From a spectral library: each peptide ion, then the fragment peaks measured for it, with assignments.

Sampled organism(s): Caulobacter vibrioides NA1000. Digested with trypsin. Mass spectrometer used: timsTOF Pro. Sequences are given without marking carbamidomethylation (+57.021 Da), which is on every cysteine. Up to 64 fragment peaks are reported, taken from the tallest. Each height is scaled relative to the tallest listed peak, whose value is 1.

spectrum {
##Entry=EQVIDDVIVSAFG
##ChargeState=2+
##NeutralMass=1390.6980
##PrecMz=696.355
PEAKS
278.141	0.115
294.139	0.199
300.135	0.202
328.181	0.172
339.164	0.192 b3-H2O
357.172	0.187 b3
377.226	0.192
407.214	0.135
425.201	0.185
428.246	0.132
443.209	0.277 internal VIDD
448.737	0.160
452.248	0.239 b4-H2O
456.194	0.115
456.734	0.860
480.246	0.120 y5
487.249	0.140
497.262	0.190
506.271	0.559
507.766	0.140
514.280	0.120
523.257	0.115
532.277	0.384
542.222	0.147
543.280	0.332
550.126	0.122
550.799	0.135
558.242	0.157
560.178	0.137
561.685	0.135
567.238	0.132
567.668	0.140
569.295	0.209
585.286	0.190 b5
593.322	0.329 y6
604.336	0.167
610.315	0.157
611.297	0.145
637.358	0.147
655.361	0.122
657.373	0.155
669.267	0.207
682.296	0.324 b6-H2O
686.307	0.254
700.314	0.147 b6
710.292	0.125
766.394	0.117
783.346	0.267
799.357	0.150
799.379	0.935 b7
800.416	0.284
813.429	0.165
829.383	0.122
865.446	0.214
894.448	0.264 b8-H2O
898.429	0.120
912.464	0.444 b8
939.446	0.192
1011.528	0.147 b9
1012.563	0.127
1080.544	1.000 b10-H2O
1087.847	0.232
1150.612	0.182
1152.573	0.120 b11-NH3
}
Match confidence: 99%

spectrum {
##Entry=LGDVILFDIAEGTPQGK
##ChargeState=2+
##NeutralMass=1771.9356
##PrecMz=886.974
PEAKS
225.157	0.121
286.136	0.196 b3
314.177	0.080
357.198	0.078
357.212	0.361 a4
359.152	0.089 internal AEGT
381.210	0.077
385.208	0.769 b4
394.199	0.101 y8 2+
407.198	0.082
429.246	0.942 y4
449.203	0.085
453.266	0.094
462.319	0.101
470.297	0.227 a5
473.306	0.092
475.317	0.101
480.270	0.083
495.220	0.101
498.284	0.305 b5
502.285	0.078
530.297	0.089 y5
541.253	0.075
565.298	0.087
566.349	0.131
570.365	0.095
577.615	0.082
583.385	0.099
587.314	0.288 y6
595.347	0.078
598.612	0.095
611.328	0.075
612.378	0.083
616.657	0.075
628.335	0.075
644.598	0.083
646.360	0.160
670.614	0.090
703.368	0.193
712.573	0.101
714.650	0.118
716.346	0.153 y7
717.359	0.121
721.371	0.090
741.438	0.073
743.427	0.073
758.434	0.203 b7
780.371	0.101
787.390	0.198 y8
791.572	0.080
793.529	0.092
820.387	0.092
849.376	0.102
852.410	0.083
855.395	0.114
868.939	0.101
873.475	0.334 b8
900.480	0.319 y9
1016.522	0.174
1080.542	0.082
1163.562	0.118
1276.083	0.095
1325.597	0.087
1771.940	1.000
}
Match confidence: 99%

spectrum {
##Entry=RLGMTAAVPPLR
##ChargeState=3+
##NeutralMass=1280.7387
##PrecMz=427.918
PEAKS
225.166	0.019
255.141	0.045
271.187	0.053
288.202	0.045 y2
292.035	0.031
306.670	0.034 b6-H2O 2+
310.793	0.015
325.227	0.057
326.208	0.020
327.215	0.032 b3
328.210	0.035
340.889	0.042
343.004	0.041
344.210	0.018
369.245	0.014
369.842	0.030
369.884	0.031
385.253	0.045 y3
386.976	0.021
423.270	0.031
430.260	0.082 a4
440.220	0.030
458.253	0.142 b4
464.294	0.067 y4-H2O
465.282	0.146 y4-NH3
482.304	1.000 y4
487.274	0.032
498.294	0.021
499.249	0.031
500.250	0.043
514.272	0.235
521.350	0.023
531.308	0.035 a5
542.281	0.023 b5-NH3
552.324	0.011
559.299	0.059 b5
560.346	0.026
571.262	0.018
572.345	0.028
581.374	0.021 y5
582.378	0.029
582.672	0.028
585.324	0.024
586.317	0.029
602.343	0.225 a6
604.336	0.029
630.334	0.229 b6
630.373	0.040
652.402	0.135 y6
655.369	0.026
657.349	0.121
673.356	0.011
673.383	0.501
673.422	0.042
675.457	0.022
675.721	0.023
701.369	0.542 b7
701.411	0.029
702.351	0.026
723.456	0.031 y7
725.080	0.020
743.440	0.026
772.463	0.070
800.441	0.167 b8
}
Match confidence: 99%

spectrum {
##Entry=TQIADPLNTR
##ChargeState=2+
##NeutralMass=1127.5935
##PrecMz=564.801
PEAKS
230.111	0.098 b2
242.146	0.019
300.673	0.034 y5 2+
322.097	0.018
322.190	0.032
326.168	0.024 b3-NH3
326.185	0.017
329.183	0.030 internal LNT
343.193	0.454 b3
382.702	0.032
390.201	0.032
400.218	0.018
407.729	0.020
414.226	0.025
451.195	0.027
467.259	0.019
481.211	0.029
484.778	0.032
495.213	0.022
503.287	0.082 y4
505.773	0.029 y9-NH3 2+
509.287	0.025
511.766	0.041
512.250	0.029
514.280	0.077 y9 2+
516.743	0.032
530.301	0.026
534.265	0.021
535.279	0.038
541.256	0.020
548.238	0.021
548.286	0.028
549.261	0.032
550.249	0.026
555.801	0.091 parent-H2O 2+
556.323	0.043
558.324	0.018
576.276	0.024
583.602	0.020
585.332	0.024
600.344	1.000 y5
602.339	0.047
607.310	0.097
625.322	0.017
663.347	0.059
677.360	0.034
698.340	0.030 y6-NH3
715.370	0.291 y6
715.404	0.025
753.321	0.028
786.363	0.017
786.409	0.715 y7
786.443	0.026
797.392	0.037
856.414	0.017
899.491	0.417
899.497	0.423 y8
916.498	0.018
928.507	0.018
954.496	0.019 b9
981.454	0.021
999.549	0.019
1010.523	0.025 y9-NH3
1027.568	0.037 y9
}
Match confidence: 99%

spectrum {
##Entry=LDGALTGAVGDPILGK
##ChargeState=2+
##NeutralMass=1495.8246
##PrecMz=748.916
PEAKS
286.136	0.178 b3
309.201	0.092
311.164	0.072
317.204	0.206
317.215	0.309 y3
331.180	0.077
337.152	0.078
357.171	0.297 b4
370.210	0.097
394.199	0.070
425.236	0.218
440.217	0.155
442.261	0.250
443.271	0.093
454.258	0.084
458.213	0.145
470.261	0.169 b5
471.257	0.092
481.287	0.070
494.244	0.084
496.274	0.137
527.355	0.956 y5
541.754	0.088
551.271	0.074
565.320	0.069
571.299	0.129 b6
572.318	0.072
573.266	0.074
586.279	0.187
598.318	0.093
616.854	0.074
624.827	0.074
625.861	0.117 y14-H2O 2+
627.272	0.081
628.327	0.097 b7
629.364	0.086
642.383	0.098 y6
644.313	0.076
662.442	0.088
663.286	0.072
681.353	0.153 b8-H2O
683.365	0.100 y15-H2O 2+
692.348	0.268
699.366	0.412 b8
699.400	0.633 y7
711.366	0.220
750.820	0.090
780.424	0.125 b9-H2O
789.484	0.080
798.436	0.078 b9
798.471	0.550 y8
799.450	0.113
800.479	0.117
849.362	0.078
855.455	0.084 b10
869.512	0.259 y9
926.528	0.865 y10
928.563	0.077
1027.502	0.073
1027.577	1.000 y11
1140.653	0.618 y12
1160.608	0.073
1293.704	0.098 b14
1496.824	0.708 parent
}
Match confidence: 99%